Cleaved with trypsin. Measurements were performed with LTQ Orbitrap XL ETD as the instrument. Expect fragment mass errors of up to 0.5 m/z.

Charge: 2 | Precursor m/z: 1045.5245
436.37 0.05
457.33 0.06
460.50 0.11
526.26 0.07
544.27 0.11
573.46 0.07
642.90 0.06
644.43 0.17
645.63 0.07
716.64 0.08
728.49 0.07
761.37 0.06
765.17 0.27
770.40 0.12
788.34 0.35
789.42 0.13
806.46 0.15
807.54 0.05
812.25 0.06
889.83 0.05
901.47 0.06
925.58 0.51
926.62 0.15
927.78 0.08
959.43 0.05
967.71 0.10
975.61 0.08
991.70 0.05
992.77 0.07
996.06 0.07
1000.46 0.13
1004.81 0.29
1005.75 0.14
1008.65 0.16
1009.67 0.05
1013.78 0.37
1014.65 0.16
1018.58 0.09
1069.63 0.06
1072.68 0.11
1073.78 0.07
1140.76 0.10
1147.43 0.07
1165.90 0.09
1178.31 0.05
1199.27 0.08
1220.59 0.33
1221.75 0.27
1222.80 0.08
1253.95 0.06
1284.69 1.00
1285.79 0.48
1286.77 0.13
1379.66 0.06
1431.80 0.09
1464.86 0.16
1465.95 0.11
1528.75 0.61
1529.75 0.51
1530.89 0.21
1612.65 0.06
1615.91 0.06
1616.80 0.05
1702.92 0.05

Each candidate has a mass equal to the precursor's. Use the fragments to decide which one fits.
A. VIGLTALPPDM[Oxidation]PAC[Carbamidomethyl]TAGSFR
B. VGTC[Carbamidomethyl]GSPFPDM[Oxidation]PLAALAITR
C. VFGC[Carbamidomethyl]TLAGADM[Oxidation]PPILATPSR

B, namely VGTC[Carbamidomethyl]GSPFPDM[Oxidation]PLAALAITR.

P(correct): 0.99
Marked peaks: y5 = 573.46; y6 +A = 644.43; y9 +PLA = 925.58; y10 +M[Oxidation] = 1072.68; y12 +PD = 1284.69; y12++ = 642.90; y13 +F = 1431.80; y13++ = 716.64; y14 +P = 1528.75; y14++ = 765.17; y15 +S = 1615.91; y18++ +TC[Carbamidomethyl]G = 967.71; y19++ +G = 996.06; b8 = 806.46; b10 +PD = 1018.58; b5-H2O = 457.33; b6-H2O = 544.27; b8-H2O = 788.34; b10-H2O = 1000.46; b11-H2O = 1147.43; b16-H2O = 1612.65; y6 isotope = 645.63; b8-H2O isotope = 789.42; b8 isotope = 807.54; y9 isotope = 926.62; y10 isotope = 1073.78; y12 isotope = 1285.79; y14 isotope = 1529.75; y15 isotope = 1616.80